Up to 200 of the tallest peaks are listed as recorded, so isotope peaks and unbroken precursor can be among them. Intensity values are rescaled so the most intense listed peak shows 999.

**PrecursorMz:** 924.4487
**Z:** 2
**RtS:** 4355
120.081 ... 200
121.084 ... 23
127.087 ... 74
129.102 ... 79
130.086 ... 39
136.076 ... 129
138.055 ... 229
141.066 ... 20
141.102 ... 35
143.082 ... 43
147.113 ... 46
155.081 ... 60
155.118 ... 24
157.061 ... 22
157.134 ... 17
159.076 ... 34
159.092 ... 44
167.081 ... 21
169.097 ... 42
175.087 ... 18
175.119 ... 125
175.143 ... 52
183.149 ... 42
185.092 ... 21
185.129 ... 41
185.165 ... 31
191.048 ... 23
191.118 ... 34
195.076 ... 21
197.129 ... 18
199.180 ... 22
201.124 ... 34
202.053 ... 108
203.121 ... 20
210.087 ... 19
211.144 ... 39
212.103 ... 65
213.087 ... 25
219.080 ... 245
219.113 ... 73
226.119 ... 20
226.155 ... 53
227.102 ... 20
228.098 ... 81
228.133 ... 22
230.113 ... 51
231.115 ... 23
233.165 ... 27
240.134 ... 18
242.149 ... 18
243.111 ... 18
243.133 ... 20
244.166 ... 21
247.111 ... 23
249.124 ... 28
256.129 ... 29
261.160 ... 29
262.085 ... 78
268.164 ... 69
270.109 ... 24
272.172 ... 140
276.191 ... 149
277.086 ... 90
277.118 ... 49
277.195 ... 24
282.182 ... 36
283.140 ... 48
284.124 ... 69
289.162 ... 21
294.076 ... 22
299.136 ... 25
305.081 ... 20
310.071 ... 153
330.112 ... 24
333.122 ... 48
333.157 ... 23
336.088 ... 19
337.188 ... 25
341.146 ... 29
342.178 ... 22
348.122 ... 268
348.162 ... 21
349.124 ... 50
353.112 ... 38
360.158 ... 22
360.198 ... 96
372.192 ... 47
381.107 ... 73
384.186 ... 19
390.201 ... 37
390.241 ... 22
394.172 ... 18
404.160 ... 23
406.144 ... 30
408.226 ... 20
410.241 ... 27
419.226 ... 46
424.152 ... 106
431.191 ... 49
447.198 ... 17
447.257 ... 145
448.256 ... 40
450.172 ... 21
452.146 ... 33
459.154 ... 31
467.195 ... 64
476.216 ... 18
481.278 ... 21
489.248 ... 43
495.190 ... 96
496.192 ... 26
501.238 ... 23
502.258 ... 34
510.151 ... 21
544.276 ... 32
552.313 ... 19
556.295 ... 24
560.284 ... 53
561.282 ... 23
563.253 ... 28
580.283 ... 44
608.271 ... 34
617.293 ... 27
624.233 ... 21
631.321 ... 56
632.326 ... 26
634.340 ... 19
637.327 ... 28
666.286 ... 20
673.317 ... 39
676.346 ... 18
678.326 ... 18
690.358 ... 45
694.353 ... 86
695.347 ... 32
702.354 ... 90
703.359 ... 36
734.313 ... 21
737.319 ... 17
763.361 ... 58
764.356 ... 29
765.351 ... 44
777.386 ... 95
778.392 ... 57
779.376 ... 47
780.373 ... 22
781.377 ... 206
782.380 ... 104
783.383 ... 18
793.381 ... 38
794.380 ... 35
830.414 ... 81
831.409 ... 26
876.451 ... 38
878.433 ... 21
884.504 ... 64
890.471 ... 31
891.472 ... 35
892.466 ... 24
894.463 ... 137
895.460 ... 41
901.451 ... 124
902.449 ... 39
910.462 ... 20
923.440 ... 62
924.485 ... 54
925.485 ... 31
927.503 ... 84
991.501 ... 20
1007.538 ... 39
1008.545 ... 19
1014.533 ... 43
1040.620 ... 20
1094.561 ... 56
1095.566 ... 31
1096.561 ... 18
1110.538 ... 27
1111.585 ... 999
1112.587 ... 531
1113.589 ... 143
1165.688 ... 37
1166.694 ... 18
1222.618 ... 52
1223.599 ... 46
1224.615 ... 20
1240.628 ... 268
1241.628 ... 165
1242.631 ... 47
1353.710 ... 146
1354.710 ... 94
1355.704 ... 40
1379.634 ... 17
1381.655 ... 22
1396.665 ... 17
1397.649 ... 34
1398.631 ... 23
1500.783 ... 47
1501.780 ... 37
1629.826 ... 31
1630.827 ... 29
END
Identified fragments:
- 175.119: y1
- 289.162: y2
- 360.198: y3
- 489.248: y4
- 560.284: y5
- 631.321: y6
- 702.354: y7
- 830.414: y8
- 901.451: y9
- 1014.533: y10
- 1111.585: y11
- 556.295: y11++
- 1240.628: y12
- 1353.710: y13
- 1500.783: y14
- 1629.826: y15
- 219.080: b2
- 348.122: b3
- 495.190: b4
- 608.271: b5
- 737.319: b6
- 1094.561: y11-NH3
- 1222.618: y12-H2O
- 1223.599: y12-NH3
- 155.081: b2-CH4SO
- 284.124: b3-CH4SO
- 330.112: b3-H2O
- 431.191: b4-CH4SO
- 544.276: b5-CH4SO
- 673.317: b6-CH4SO
- 467.195: a4
- 580.283: a5
- 143.082: internal AA
- 157.134: internal LA-CO
- 183.149: internal PL-CO
- 185.129: internal LA
- 211.144: internal PL
- 227.102: internal EP
- 233.165: internal FL-CO
- 243.133: internal LE
- 249.124: internal EF-CO
- 261.160: internal FL
- 277.086: internal M[Oxidation]E
- 277.118: internal EF
- 282.182: internal PLA
- 342.178: internal AQAA
- 372.192: internal EFL-H2O
- 390.201: internal EFL
- 406.144: internal M[Oxidation]EF-H2O
- 410.241: internal PLAQ
- 424.152: internal M[Oxidation]EF
- 481.278: internal PLAQA
- 552.313: internal PLAQAA
- 120.081: imm F
- 121.084: imm F isotope
- 349.124: b3 isotope
- 496.192: b4 isotope
- 561.282: y5 isotope
- 632.326: y6 isotope
- 703.359: y7 isotope
- 831.409: y8 isotope
- 902.449: y9 isotope
- 1095.566: y11-NH3 isotope
- 1096.561: y11-NH3 2nd isotope
- 1112.587: y11 isotope
- 1113.589: y11 2nd isotope
- 1241.628: y12 isotope
- 1242.631: y12 2nd isotope
- 1354.710: y13 isotope
- 1355.704: y13 2nd isotope
- 1501.780: y14 isotope
- 1630.827: y15 isotope
Candidates, best first:
1. AM[Oxidation]EFLEPLAQAAAEANR (0.99)
Formula: C79H126N22O27S
Mass error: -3.0 ppm
Share of listed intensity explained: 52%
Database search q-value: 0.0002
Taxon: Salpingoeca rosetta
Stretches of unproven order: A1-M2

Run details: The study examines the function and protein binding partners of the bacterial sulfonolipid IOR-1A, an inhibitor of rosette formation in the choanoflagellate Salpingoeca rosetta. Synthetic photoaffinity IOR probes were applied to live cells or lysates of S. rosetta and of the bacteria Algoriphagus machipongonensis and Echinicola pacifica. After UV crosslinking, probe-bound proteins were enriched and identified by chemical proteomics. Photoaffinity probe (7.5 µM) labelling with UV crosslinking, then click chemistry to biotin-TAMRA. Streptavidin enrichment with on-bead trypsin/Lys-C digestion, or in-gel digestion. Nano-LC on a 50 cm C18 column, DDA on Q Exactive Plus/HF. The enzyme used for digestion was trypsin.